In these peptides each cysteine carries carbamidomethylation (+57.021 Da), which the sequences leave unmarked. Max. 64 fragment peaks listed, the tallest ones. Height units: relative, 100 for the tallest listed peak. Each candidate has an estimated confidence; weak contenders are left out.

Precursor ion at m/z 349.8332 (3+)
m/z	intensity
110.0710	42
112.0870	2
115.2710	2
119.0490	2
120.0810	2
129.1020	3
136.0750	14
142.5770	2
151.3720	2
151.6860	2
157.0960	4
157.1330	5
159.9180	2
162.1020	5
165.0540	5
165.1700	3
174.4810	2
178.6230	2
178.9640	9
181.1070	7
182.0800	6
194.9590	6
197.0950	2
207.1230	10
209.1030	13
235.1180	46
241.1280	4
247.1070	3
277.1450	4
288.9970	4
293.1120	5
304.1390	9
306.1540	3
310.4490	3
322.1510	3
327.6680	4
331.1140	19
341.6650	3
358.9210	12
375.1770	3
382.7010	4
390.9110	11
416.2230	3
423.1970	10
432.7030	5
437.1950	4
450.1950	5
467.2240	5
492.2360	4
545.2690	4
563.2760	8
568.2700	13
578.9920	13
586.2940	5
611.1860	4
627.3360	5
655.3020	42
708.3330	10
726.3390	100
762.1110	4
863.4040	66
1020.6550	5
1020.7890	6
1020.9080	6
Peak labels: [(182.08, "y1+ +Y"), (467.22, "y3+ +RE"), (568.27, "y4+ +T"), (655.30, "y5+ +S"), (726.34, "y6+ +A"), (863.40, "y7+ +H"), (322.15, "b3+ +SPH"), (197.10, "b4++ +A"), (293.11, "y2-H2O+"), (450.20, "y3-NH3+"), (708.33, "y6-H2O+"), (423.20, "y7-H2O++"), (304.14, "b3-H2O+"), (375.18, "b4-H2O+"), (157.10, "a2+"), (181.11, "internal HA-CO"), (207.12, "internal PH-CO"), (209.10, "internal HA"), (235.12, "internal PH"), (306.15, "internal PHA"), (416.22, "internal ASTR"), (110.07, "immonium H"), (112.09, "immonium R-NH3"), (136.08, "immonium Y")]
What it could be:
  SPHASTREY	almost certain
Precursor mass error: -0.3 ppm
Backbone bonds with an ion: 6 of 8
Protein match: F-box only protein 5 (FBXO5, Q9UKT4)
Location: 310-318
Precursor neutral mass: 1046.478 Da
Order not fixed by the main ion series: S1-P2, R7-E8

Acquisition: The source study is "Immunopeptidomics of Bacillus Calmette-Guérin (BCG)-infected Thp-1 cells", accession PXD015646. The sample: organism: Homo sapiens infected with Mycobacterium bovis BCG; strain: THP-1; material: macrophage-like cells (PMA-differentiated); treatment: infection with BCG-GFP; extract: HLA class I-bound peptides (W6/32 immunoprecipitation); fraction: pooled even HPLC fractions. No enzymatic digestion preceded the measurement of these peptides. Spectra were acquired on Orbitrap Fusion Lumos.